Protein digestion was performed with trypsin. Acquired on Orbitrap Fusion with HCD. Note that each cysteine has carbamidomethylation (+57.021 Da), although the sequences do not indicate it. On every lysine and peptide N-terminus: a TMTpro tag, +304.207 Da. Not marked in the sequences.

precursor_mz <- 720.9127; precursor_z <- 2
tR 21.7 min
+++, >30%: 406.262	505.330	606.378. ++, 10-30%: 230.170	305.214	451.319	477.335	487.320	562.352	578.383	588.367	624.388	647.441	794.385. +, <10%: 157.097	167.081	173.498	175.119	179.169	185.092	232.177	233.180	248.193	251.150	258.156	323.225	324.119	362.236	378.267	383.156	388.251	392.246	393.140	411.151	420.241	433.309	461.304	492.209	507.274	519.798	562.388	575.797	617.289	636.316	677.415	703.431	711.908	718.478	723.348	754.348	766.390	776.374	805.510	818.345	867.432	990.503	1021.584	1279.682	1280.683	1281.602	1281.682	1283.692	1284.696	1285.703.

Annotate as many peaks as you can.
451.319 y1 +K | 647.441 y3 +PV | 718.478 y4 +A | 805.510 y5 +S | 1021.584 y7 +SE | 420.241 b1 +D | 507.274 b2 +S | 636.316 b3 +E | 723.348 b4 +S | 794.385 b5 +A | 990.503 b7 +PV | 433.309 y1-H2O | 776.374 b5-H2O | 392.246 a1 | 766.390 a5 | 711.908 prec-H2O++ | 305.214 cleaved tag

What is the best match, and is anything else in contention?
1) DSESAPVK - 0.99

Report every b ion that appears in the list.
b1, b2, b3, b4, b5 and b7.

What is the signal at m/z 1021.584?
The identity of the m/z 1021.584 peak is y7: the last 7 residues (SESAPVK), charge 1+.

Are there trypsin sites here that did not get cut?
It has none.